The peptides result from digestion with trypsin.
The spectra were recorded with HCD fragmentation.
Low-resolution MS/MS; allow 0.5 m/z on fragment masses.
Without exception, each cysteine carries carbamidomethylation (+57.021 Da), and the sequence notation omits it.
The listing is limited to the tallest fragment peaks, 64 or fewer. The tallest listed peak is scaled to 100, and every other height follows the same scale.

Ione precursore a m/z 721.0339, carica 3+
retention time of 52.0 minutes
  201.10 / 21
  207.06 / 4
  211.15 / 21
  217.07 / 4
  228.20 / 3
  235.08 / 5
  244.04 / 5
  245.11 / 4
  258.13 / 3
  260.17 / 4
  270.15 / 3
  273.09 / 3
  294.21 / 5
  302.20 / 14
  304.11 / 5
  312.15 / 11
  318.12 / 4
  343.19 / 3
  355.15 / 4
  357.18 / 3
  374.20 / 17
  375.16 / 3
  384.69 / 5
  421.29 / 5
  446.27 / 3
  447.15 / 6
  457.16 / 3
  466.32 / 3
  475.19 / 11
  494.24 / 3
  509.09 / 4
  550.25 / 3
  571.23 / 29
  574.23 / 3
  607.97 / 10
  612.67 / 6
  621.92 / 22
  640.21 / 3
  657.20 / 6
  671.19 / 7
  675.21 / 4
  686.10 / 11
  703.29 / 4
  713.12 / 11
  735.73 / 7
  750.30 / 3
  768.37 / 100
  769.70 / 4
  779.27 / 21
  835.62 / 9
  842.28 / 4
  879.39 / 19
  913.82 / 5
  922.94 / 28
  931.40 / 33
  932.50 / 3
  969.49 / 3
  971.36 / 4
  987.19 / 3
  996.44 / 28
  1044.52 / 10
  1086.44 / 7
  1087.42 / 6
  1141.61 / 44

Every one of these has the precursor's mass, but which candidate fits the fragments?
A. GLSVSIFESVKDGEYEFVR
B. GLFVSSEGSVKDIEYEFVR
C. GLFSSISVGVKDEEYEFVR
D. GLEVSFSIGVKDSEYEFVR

C
Matched b and y ion counts: 9 for A, 9 for B, 18 for C and 9 for D.

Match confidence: almost certain, 99%
Peak annotations: 211.15 [y3(2+)] | 318.12 [b3] | 421.29 [y3] | 550.25 [y4] | 607.97 [y9(2+)] | 686.10 [y11(2+)] | 713.12 [y5] | 779.27 [y13(2+)] | 835.62 [y14(2+)] | 842.28 [y6] | 879.39 [y15(2+)] | 922.94 [y16(2+)] | 971.36 [y7] | 996.44 [y17(2+)] | 1086.44 [y8] | 1087.42 [y8 13C]